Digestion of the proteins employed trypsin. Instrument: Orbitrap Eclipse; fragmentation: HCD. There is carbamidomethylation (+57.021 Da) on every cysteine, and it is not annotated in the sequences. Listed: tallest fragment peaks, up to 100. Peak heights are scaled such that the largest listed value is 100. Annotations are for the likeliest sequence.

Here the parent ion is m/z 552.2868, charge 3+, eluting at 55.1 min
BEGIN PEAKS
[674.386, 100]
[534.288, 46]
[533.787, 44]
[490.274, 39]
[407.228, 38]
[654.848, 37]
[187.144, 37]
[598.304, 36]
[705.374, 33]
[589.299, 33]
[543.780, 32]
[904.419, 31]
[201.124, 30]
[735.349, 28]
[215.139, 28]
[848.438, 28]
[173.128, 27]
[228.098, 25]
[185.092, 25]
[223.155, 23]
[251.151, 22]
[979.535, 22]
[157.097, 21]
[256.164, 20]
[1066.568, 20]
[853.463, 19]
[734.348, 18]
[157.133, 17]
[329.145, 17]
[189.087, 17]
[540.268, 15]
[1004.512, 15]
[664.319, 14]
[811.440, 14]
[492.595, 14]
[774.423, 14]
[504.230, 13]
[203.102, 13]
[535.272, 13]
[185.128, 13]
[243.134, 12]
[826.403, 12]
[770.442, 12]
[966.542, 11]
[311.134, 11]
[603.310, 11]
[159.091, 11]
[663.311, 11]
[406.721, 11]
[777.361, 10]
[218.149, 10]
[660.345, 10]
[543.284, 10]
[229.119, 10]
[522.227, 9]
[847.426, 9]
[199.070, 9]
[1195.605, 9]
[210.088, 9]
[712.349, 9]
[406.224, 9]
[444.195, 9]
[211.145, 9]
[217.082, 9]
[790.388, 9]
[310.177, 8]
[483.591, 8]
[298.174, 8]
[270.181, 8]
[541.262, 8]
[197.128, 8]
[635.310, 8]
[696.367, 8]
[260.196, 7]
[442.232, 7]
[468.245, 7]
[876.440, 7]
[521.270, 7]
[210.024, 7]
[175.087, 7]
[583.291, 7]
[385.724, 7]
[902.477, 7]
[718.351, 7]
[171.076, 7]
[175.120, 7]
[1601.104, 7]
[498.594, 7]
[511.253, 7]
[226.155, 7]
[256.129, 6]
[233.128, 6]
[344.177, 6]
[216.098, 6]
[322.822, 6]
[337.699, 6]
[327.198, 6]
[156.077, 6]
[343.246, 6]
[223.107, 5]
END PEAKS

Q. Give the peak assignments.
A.
y6	674.39
y10++ isotope	534.29
y10++	533.79
y9++	490.27
y3	407.23
y12++	654.85
y11++	598.30
y13++	705.37
y11-H2O++	589.30
b3-H2O	228.10
y9	979.54
y10	1066.57
b4-H2O	329.15
y7	811.44
b9-H2O	826.40
y11	1195.61
y7++	406.22
y2	310.18
y13-H2O++	696.37
b5-H2O	442.23
internal SPA	256.13
y6++	337.70

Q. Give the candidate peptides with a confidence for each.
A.
  GSTTLESPAHPGLPYK, very high

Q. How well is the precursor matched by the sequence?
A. By calculation the m/z is 552.2860, which means an error of +1.4 ppm.

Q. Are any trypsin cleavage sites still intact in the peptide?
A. The peptide contains none.